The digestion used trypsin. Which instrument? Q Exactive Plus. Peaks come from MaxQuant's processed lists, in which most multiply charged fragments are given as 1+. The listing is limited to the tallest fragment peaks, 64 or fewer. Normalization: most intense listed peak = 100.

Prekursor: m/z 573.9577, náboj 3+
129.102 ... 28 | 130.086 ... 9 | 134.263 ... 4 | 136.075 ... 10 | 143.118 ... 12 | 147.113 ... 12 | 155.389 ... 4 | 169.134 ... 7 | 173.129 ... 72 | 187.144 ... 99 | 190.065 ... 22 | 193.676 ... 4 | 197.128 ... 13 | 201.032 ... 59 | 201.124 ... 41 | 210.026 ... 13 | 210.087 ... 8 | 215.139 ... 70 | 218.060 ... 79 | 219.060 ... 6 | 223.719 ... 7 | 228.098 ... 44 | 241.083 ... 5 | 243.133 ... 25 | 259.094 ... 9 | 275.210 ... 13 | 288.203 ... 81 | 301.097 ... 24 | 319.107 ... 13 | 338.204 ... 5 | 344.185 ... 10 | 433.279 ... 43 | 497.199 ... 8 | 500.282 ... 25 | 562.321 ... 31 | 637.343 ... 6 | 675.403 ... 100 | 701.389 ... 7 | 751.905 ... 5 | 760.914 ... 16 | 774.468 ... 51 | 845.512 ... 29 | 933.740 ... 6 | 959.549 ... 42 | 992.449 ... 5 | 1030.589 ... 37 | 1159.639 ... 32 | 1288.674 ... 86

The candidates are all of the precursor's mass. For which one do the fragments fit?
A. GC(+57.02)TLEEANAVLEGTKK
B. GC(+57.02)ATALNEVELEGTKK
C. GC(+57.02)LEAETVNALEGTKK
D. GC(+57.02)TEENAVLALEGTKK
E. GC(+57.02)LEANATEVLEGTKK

The answer is GC(+57.02)TLEEANAVLEGTKK, option A. Matched b and y fragment ions: 16 for A, 8 for B, 9 for C, 10 for D and 9 for E.

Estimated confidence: 99%
Annotation:
129.102 y1-H2O
130.086 y1-NH3
147.113 y1
187.144 int TL-CO
190.065 a2
197.128 int TL-H2O
215.139 int TL
218.060 b2
219.060 b2 isotope
241.083 int EE-H2O
243.133 int LE
259.094 int EE
275.210 y2
301.097 b3-H2O
319.107 b3
338.204 y6 2+
344.185 int TLE
433.279 y4
562.321 y5
675.403 y6
701.389 y13 2+
751.905 y14 2+
774.468 y7
845.512 y8
959.549 y9
1030.589 y10
1159.639 y11
1288.674 y12